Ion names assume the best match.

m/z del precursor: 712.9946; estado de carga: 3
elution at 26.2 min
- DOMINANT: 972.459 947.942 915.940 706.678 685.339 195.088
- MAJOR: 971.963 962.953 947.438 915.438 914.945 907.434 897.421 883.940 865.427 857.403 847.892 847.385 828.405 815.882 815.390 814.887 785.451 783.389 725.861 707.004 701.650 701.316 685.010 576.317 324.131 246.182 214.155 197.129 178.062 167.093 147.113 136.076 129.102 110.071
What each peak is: 110.071 (imm. H), 129.102 (y1-H2O), 147.113 (y1), 167.093 (a2), 195.088 (b2), 246.182 (y2), 324.131 (b3), 576.317 (y5), 725.861 (y13²⁺), 828.405 (y7), 907.434 (y16²⁺), 962.953 (y17-H2O²⁺), 971.963 (y17²⁺), 972.459 (y17²⁺+i)
Possible identities:
1) GHETFDVTGLHDHDSGWVK | 90%
Modifications: none
Formula: C94H133N27O31
Theoretical neutral mass: 2135.9661 Da
Cleavages seen: 7 of 18
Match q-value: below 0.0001
Neutral mass: 2135.962 Da

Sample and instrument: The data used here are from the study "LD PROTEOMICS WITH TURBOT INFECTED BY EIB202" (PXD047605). Organism(s): Scophthalmus maximus. Sample details: material: liver lipid droplets; time: 48 hours post-injection; treatment: PBS injection (control). Enzyme used for proteolysis: trypsin. For these measurements the instrument was Q Exactive HF and fragmentation was done by HCD.